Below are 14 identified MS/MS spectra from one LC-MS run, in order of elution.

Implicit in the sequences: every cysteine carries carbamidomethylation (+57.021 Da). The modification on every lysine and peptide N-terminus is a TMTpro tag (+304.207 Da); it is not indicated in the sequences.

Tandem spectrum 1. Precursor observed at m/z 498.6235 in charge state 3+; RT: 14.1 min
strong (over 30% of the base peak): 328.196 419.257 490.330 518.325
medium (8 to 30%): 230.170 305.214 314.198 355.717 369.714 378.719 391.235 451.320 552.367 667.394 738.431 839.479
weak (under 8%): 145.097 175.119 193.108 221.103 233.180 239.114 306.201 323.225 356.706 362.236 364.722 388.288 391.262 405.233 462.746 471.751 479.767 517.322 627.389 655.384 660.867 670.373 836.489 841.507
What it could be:
- GGVHTADTK (0.99)
Error: -0.5 ppm; Source protein: RNA 3'-terminal phosphate cyclase (Rtca, A0A8I6AF49)
Matched peaks:
221.10 → internal-HT-H2O
239.11 → internal-HT
305.21 → cleaved tag
328.20 → b4++
362.24 → b1
378.72 → b5++
391.26 → a2
405.23 → b6-H2O++
419.26 → b2
451.32 → y1
462.75 → b7-H2O++
471.75 → b7++
479.77 → y6-H2O++
490.33 → a3
518.33 → b3
552.37 → y2
627.39 → a4
655.38 → b4
667.39 → y3
738.43 → y4
839.48 → y5

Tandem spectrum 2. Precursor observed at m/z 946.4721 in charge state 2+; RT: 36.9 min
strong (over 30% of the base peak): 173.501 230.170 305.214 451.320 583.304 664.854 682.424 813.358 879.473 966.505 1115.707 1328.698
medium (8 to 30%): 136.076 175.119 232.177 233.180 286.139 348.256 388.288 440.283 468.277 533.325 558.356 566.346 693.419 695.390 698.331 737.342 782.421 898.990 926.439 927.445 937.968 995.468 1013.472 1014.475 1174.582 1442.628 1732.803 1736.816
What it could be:
- YDDDISPSEDK (0.99)
Error: -2.5 ppm
Matched peaks:
136.08 → Imm-Y
305.21 → cleaved tag
440.28 → a1
451.32 → y1
468.28 → b1
566.35 → y2
583.30 → b2
695.39 → y3
698.33 → b3
782.42 → y4
813.36 → b4
879.47 → y5
926.44 → b5
937.97 → precursor-NH3++
966.51 → y6
995.47 → b6-H2O
1013.47 → b6
1014.48 → b6 M+1

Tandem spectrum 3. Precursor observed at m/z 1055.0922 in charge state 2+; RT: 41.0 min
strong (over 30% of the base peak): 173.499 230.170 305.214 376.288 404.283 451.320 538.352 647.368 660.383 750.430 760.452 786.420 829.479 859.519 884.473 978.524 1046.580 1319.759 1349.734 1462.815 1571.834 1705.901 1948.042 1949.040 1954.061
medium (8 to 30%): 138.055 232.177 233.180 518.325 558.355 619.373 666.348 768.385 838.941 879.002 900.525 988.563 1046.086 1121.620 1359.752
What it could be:
- VNEIVETNRPDSK (0.99)
Error: -1.2 ppm; Source protein: 26S proteasome non-ATPase regulatory subunit 6 (Psmd6, Q6PCT9)
Matched peaks:
305.21 → cleaved tag
376.29 → a1
404.28 → b1
451.32 → y1
518.33 → b2
538.35 → y2
619.37 → a3
647.37 → b3
750.43 → y4
760.45 → b4
786.42 → b11++
859.52 → b5
988.56 → b6
1046.09 → precursor-H2O++
1046.58 → precursor-NH3++
1121.62 → y7
1349.73 → y9
1359.75 → b9
1462.82 → y10
1571.83 → b11
1705.90 → y12

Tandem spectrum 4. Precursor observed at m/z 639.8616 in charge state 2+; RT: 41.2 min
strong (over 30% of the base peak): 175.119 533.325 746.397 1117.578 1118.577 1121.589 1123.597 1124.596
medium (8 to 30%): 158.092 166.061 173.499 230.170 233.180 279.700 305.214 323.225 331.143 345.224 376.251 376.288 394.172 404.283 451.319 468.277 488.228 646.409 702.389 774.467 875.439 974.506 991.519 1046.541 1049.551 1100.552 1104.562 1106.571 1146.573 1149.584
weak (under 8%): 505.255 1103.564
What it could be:
- VELQCGLR (0.99)
Error: +0.0 ppm; Source protein: Small ribosomal subunit protein mS27 (Mrps27, D4A3E8)
Matched peaks:
158.09 → y1-NH3
175.12 → y1
305.21 → cleaved tag
331.14 → internal-CGL
345.22 → y3
376.29 → a1
404.28 → b1
488.23 → y4-NH3
505.26 → y4
533.33 → b2
646.41 → b3
746.40 → y6
774.47 → b4
875.44 → y7
991.52 → b6

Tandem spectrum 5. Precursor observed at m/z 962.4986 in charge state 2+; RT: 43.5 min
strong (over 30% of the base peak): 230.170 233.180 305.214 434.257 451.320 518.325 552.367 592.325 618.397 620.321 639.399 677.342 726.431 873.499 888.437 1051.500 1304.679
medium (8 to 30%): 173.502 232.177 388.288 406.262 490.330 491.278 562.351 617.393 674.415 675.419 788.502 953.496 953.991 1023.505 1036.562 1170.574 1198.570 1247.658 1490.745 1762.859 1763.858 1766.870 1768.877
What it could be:
- EGEGPNYFSSTK (0.99)
Error: -2.3 ppm; Source protein: 3',5'-cyclic-AMP phosphodiesterase 4B (Pde4b, P14646)
Matched peaks:
305.21 → cleaved tag
406.26 → a1
434.26 → b1
451.32 → y1
491.28 → b2
552.37 → y2
592.33 → a3
620.32 → b3
639.40 → y3
677.34 → b4
726.43 → y4
873.50 → y5
888.44 → b6
953.50 → precursor-H2O++
953.99 → precursor-NH3++
1023.51 → a7
1036.56 → y6
1051.50 → b7
1170.57 → a8
1198.57 → b8
1247.66 → y8
1304.68 → y9
1490.75 → y11

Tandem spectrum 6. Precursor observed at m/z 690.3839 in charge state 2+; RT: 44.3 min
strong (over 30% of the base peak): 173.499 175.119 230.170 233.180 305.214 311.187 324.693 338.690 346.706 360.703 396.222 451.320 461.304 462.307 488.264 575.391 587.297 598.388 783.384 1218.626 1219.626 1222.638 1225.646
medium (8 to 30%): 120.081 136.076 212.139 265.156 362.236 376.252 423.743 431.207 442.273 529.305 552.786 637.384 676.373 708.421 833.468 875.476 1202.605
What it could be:
- AEVASAVCLR (0.90)
Error: -2.2 ppm; Source protein: Dual E2 ubiquitin-conjugating enzyme/E3 ubiquitin-protein ligase BIRC6 (Birc6, A0A0G2JZ53)
Matched peaks:
175.12 → y1
305.21 → cleaved tag
376.25 → b1
431.21 → y3-NH3
833.47 → b6
875.48 → y8

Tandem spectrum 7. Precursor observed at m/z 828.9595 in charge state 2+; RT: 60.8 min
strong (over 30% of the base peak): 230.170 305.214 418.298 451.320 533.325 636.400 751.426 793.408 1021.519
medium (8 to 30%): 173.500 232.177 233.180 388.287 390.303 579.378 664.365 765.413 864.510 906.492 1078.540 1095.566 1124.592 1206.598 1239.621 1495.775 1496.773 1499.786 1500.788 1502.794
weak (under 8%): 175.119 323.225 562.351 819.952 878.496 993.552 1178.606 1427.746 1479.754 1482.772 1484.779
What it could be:
- LDMEIDGQK (0.99)
Error: -0.3 ppm; Source protein: SWI/SNF-related matrix-associated actin-dependent regulator of chromatin subfamily B member 1 (Smarcb1, A0ABK0KYM1)
Matched peaks:
305.21 → cleaved tag
390.30 → a1
418.30 → b1
451.32 → y1
533.33 → b2
562.35 → y2-NH3
579.38 → y2
636.40 → y3
664.37 → b3
751.43 → y4
765.41 → a4
793.41 → b4
819.95 → precursor-H2O++
864.51 → y5
878.50 → a5
906.49 → b5
993.55 → y6
1021.52 → b6
1078.54 → b7
1124.59 → y7
1178.61 → a8
1206.60 → b8
1239.62 → y8

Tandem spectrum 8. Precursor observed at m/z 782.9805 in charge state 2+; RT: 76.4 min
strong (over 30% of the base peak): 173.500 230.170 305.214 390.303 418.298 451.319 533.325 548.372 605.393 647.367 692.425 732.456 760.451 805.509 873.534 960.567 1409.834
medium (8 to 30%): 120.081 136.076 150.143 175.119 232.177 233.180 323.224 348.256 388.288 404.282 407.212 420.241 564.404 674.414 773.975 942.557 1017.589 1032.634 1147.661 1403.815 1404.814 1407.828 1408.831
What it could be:
- LDNILSGPK (0.99)
Error: -1.1 ppm
Matched peaks:
305.21 → cleaved tag
390.30 → a1
418.30 → b1
451.32 → y1
533.33 → b2
548.37 → y2
605.39 → y3
647.37 → b3
674.41 → y4-H2O
692.43 → y4
732.46 → a4
760.45 → b4
773.98 → precursor-H2O++
805.51 → y5
873.53 → b5
942.56 → b6-H2O
960.57 → b6
1017.59 → b7
1032.63 → y7
1147.66 → y8

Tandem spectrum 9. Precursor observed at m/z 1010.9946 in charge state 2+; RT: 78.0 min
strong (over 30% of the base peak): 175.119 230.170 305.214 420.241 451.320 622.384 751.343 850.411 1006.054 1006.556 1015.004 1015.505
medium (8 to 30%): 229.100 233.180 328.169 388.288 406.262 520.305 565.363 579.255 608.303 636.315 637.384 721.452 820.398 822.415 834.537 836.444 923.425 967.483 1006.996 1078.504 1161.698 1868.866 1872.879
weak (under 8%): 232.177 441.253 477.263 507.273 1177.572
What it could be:
- DGMWEAFQDGEK (0.90)
Error: -5.5 ppm; Source protein: Neuronal pentraxin-2 (Nptx2, P97738)
Matched peaks:
305.21 → cleaved tag
420.24 → b1
451.32 → y1
477.26 → b2
608.30 → b3
637.38 → y3
923.43 → b5

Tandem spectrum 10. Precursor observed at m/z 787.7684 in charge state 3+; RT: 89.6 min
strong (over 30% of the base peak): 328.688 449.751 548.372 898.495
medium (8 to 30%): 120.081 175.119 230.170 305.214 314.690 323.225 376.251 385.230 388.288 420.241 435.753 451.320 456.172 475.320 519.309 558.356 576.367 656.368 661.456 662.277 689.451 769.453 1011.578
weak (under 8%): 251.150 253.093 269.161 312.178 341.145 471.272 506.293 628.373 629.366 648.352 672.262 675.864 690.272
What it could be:
- DVHLEIPDGADSFIPK (0.99)
Error: -1.7 ppm; Source protein: RAB11-binding protein RELCH (Relch, A0A8I5ZRA1)
Matched peaks:
120.08 → Imm-F
251.15 → internal-HL
305.21 → cleaved tag
328.69 → b3++
341.15 → internal-PDGA
385.23 → b4++
420.24 → b1
449.75 → b5++
451.32 → y1
456.17 → internal-PDGAD
506.29 → b6++
519.31 → b2
548.37 → y2
628.37 → a3
656.37 → b3
661.46 → y3
675.86 → y10++
769.45 → b4
898.50 → b5
1011.58 → b6

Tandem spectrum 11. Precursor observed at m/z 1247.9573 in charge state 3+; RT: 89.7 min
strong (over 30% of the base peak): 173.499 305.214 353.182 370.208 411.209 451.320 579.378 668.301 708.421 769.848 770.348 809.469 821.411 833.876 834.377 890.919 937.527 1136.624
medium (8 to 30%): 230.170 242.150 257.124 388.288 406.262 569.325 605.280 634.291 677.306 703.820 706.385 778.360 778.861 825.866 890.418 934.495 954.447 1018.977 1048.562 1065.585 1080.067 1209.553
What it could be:
- TYHDLCDGSANQLQQLQSELAQQTEQK (0.99)
Error: -1.6 ppm; Source protein: Microtubule-actin cross-linking factor 1 (Macf1, D3ZHV2)
Matched peaks:
242.15 → internal-QL
257.12 → internal-QQ
305.21 → cleaved tag
370.21 → internal-QLQ
406.26 → b1
411.21 → b4++
451.32 → y1
569.33 → b2
579.38 → y2
605.28 → b7++
668.30 → b9-H2O++
677.31 → b9++
703.82 → b10-H2O++
706.39 → b3
708.42 → y3
769.85 → b11++
770.35 → b11++ M+1
809.47 → y4
821.41 → b4
833.88 → b12++
834.38 → b12++ M+1
890.42 → b13++
890.92 → b13++ M+1
934.50 → b5
937.53 → y5
954.45 → b14++
1048.56 → y6-NH3
1065.59 → y6
1136.62 → y7
1209.55 → b7

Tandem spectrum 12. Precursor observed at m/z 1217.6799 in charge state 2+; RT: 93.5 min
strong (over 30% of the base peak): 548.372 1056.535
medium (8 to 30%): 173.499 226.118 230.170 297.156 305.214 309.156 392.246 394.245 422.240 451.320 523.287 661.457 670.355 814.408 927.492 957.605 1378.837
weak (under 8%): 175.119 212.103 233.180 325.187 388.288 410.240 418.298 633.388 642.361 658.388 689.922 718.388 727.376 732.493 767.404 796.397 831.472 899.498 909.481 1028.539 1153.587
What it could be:
- SMFGSLEPPNIPQALPK (0.99)
Error: -5.5 ppm; Source protein: Phosphoinositide 3-kinase regulatory subunit 4 (Pik3r4, P0C0R5)
Matched peaks:
212.10 → internal-PN
226.12 → internal-PQ
297.16 → internal-PQA
305.21 → cleaved tag
309.16 → internal-PPN
325.19 → internal-PNI
392.25 → b1
410.24 → internal-IPQA
422.24 → internal-PPNI
451.32 → y1
523.29 → b2
548.37 → y2
642.36 → a3
661.46 → y3
670.36 → b3
689.92 → y10++
727.38 → b4
732.49 → y4
796.40 → b5-H2O
814.41 → b5
899.50 → a6
909.48 → b6-H2O
927.49 → b6
957.61 → y6
1028.54 → a7
1056.54 → b7
1153.59 → b8
1378.84 → y10

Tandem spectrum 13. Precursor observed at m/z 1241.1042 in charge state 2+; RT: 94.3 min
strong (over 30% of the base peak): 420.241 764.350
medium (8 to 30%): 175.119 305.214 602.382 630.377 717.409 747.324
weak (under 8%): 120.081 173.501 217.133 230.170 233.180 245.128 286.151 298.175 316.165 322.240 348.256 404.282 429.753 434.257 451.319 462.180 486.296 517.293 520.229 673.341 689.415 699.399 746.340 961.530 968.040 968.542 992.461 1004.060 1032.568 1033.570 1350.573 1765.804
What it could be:
- DPLSPFAVGGEDLDPFGCQR (0.99)
Error: -1.1 ppm; Source protein: Proteasome inhibitor PI31 subunit (Psmf1, Q5XIU5)
Matched peaks:
120.08 → Imm-F
175.12 → y1
217.13 → internal-PF-CO
245.13 → internal-PF
286.15 → y2-NH3
298.18 → internal-PLS
305.21 → cleaved tag
316.17 → internal-PFA
420.24 → b1
462.18 → internal-PFGC
517.29 → b2
520.23 → y4
602.38 → a3
630.38 → b3
689.42 → a4
699.40 → b4-H2O
717.41 → b4
747.32 → y6-NH3
764.35 → y6
961.53 → b6
992.46 → y8
1032.57 → b7
1033.57 → b7 M+1
1350.57 → y12

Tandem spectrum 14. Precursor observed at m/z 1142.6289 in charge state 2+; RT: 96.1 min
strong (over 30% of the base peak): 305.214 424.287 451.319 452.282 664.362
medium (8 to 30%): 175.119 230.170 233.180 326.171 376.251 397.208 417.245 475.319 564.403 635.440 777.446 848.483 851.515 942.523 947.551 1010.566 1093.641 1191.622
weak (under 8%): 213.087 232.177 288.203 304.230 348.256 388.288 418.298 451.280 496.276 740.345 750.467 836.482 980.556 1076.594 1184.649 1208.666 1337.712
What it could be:
- FPDLAVEDLETDALK (0.99)
Error: -2.7 ppm; Source protein: protein-serine/threonine phosphatase (Ssh2, A0ABK0L091)
Matched peaks:
213.09 → internal-PD
305.21 → cleaved tag
326.17 → internal-PDL
397.21 → internal-PDLA
424.29 → a1
451.32 → y1
452.28 → b1
496.28 → internal-PDLAV
564.40 → y2
635.44 → y3
664.36 → b3
750.47 → y4
777.45 → b4
848.48 → b5
851.52 → y5
947.55 → b6
980.56 → y6
1076.59 → b7
1093.64 → y7
1191.62 → b8
1208.67 → y8
1337.71 → y9

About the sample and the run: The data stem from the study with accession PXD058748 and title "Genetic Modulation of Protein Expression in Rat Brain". Origin (species): Rattus norvegicus. Recorded for this sample: material: whole brain. Peptides were generated by digestion with trypsin. Measured on Orbitrap Fusion (HCD).